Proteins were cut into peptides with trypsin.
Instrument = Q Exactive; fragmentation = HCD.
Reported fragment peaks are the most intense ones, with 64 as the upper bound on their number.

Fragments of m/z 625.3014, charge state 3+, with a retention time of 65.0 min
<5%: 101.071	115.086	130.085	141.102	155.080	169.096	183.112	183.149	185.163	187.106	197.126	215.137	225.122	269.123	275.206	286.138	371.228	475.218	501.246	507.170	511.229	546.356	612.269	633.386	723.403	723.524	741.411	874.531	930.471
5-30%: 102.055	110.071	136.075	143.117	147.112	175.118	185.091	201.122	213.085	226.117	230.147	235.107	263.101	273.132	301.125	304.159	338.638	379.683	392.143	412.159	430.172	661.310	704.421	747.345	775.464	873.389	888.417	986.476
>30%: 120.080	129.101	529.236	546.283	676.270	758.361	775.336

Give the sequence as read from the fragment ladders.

Precursor at m/z 625.3014 and 3+, hence neutral mass 1872.882 Da.

Beginning at water plus a proton (19.018), read the y ions from the C-terminus:
y1 175.118: +156.100 = R
y2 304.159: +129.041 = E
y4 546.283: +242.124 = possibly E + L/I, or K + N
y5 661.310: +115.027 = D
y6 758.361: +97.051 = P
y7 873.389: +115.028 = D
y8 986.476: +113.087 = L/I
From the final y ion to the whole peptide (MH+): 887.41 = a gap, not read here

Series: b; read from: N-terminus; start: a proton (1.007):
b2 301.125: +300.118 = possibly H + Y, or N + W
b3 430.172: +129.047 = E
b4 529.236: +99.064 = V
b5 676.270: +147.034 = M(+15.99)
b6 775.336: +99.066 = V
b7 888.417: +113.081 = L/I

These steps get as far as <300.118>EVM(ox)VLLDPD<242.124>ER, leaving the gaps open. Any L could be I.

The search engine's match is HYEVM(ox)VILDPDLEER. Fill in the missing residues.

HY weighs 300.122, for the gap of 300.118.
LE weighs 242.127, for the gap of 242.124.
Its calculated mass is 1872.893 Da, and the precursor gives 1872.882.

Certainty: 0.99
Peaks accounted for: 102.055 (imm E) | 110.071 (imm H) | 136.075 (imm Y) | 175.118 (y1) | 185.091 (internal DP-CO) | 213.085 (internal DP) | 273.132 (a2) | 301.125 (b2) | 304.159 (y2) | 338.638 (b5^2) | 379.683 (y6^2) | 412.159 (b3-H2O) | 430.172 (b3) | 475.218 (internal EVM(ox)V) | 511.229 (b4-H2O) | 529.236 (b4) | 546.283 (y4) | 612.269 (b5-CH4SO) | 661.310 (y5) | 676.270 (b5) | 747.345 (a6) | 758.361 (y6) | 775.336 (b6) | 873.389 (y7) | 888.417 (b7) | 986.476 (y8)